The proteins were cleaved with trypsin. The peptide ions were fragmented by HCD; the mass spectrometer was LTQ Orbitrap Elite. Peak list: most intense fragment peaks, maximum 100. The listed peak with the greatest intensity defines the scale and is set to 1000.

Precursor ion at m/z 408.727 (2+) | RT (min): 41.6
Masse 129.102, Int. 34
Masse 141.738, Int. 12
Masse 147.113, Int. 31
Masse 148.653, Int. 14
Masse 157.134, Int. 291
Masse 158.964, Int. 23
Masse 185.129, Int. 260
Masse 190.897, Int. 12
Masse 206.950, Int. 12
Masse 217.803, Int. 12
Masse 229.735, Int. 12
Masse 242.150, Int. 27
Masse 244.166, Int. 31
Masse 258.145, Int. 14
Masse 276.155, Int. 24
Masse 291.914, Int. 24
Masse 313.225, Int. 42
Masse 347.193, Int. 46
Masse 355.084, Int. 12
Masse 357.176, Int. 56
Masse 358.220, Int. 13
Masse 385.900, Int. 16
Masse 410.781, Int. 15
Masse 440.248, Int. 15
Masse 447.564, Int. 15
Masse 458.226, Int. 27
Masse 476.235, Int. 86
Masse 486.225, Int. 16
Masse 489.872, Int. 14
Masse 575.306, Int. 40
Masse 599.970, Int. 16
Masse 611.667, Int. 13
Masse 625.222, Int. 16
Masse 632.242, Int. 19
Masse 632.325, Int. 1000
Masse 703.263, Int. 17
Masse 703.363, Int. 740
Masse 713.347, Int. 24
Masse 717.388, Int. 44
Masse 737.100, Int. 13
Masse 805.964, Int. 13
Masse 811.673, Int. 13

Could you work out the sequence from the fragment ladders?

For precursor m/z 408.727 and charge 2+: neutral mass 815.439 Da.

y series, reading in from the C-terminus, initial value water plus a proton (19.018):
y1 147.113: +128.095 = K
y2 276.155: +129.042 = E
y3 347.193: +71.038 = A
y4 476.235: +129.042 = E
y5 575.306: +99.071 = V
y6 632.325: +57.019 = G
y7 703.363: +71.038 = A
Step from the final y ion to the whole peptide (MH+): 113.08 = L/I

b ladder, starting at 1.007 for a proton, read from the N-terminus:
b2 185.129: +184.122 = perhaps A + L/I (order unknown)
b3 242.150: +57.021 = G

The match is LAGVEAEK (calculated mass 815.439 Da). The mass differences alone cannot distinguish L from I.

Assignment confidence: 99%
Peak assignments: {"y1": 147.11, "y2": 276.16, "y3": 347.19, "y4": 476.24, "y5": 575.31, "y6": 632.33, "y7": 703.36, "b2": 185.13, "b3": 242.15, "y1-H2O": 129.10, "y2-H2O": 258.15, "y4-H2O": 458.23, "a2": 157.13, "int AGVE": 357.18}